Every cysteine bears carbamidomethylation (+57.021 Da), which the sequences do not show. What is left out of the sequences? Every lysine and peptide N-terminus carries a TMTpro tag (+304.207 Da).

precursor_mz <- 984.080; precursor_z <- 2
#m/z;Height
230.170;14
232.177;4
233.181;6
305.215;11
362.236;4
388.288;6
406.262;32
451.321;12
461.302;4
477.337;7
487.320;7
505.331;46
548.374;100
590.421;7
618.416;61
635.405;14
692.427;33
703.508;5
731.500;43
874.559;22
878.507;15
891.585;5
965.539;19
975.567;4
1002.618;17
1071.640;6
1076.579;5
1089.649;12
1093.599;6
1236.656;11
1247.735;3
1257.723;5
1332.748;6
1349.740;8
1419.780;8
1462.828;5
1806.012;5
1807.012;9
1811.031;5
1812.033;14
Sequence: TVIIE(me)QSWGSPK
Confidence: very likely, 90%
Molecular formula: C78[13C]14H149N17[15N]4O25
Monoisotopic mass: 1966.1385 Da
From protein: 60 kDa heat shock protein, mitochondrial (HSPD1, P10809)
Location: 61-72
Order not fixed by the main ion series: none
Matched peaks:
| m/z | ion |
|---|---|
| 548.37 | y2 |
| 618.42 | b3 |
| 505.33 | b2 |
| 731.50 | b4 |
| 692.43 | y4 |
| 406.26 | b1 |
| 874.56 | b5 |
| 965.54 | y6 |
| 1002.62 | b6 |
| 878.51 | y5 |
| 635.41 | y3 |
| 451.32 | y1 |
| 1089.65 | b7 |
| 305.22 | cleaved tag |
| 1236.66 | y8 |
| 1419.78 | b10 |
| 1349.74 | y9 |
| 487.32 | b2-H2O |
| 590.42 | a3 |
| 477.34 | a2 |
| 1071.64 | b7-H2O |
| 1093.60 | y7 |
| 1332.75 | b9 |
| 1257.72 | b8-H2O |
| 703.51 | a4 |
| 1076.58 | y7-NH3 |
| 1462.83 | y10 |
| 975.57 | parent-NH3^2 |

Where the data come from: Sample organism: Homo sapiens. Conditions of this sample: material: cells; health: childhood B cell precursor acute lymphoblastic leukemia; extract: soluble protein after heat treatment; fraction: 57. Proteolysis: trypsin. The mass spectrometer used was Q Exactive HF, with HCD as the fragmentation method.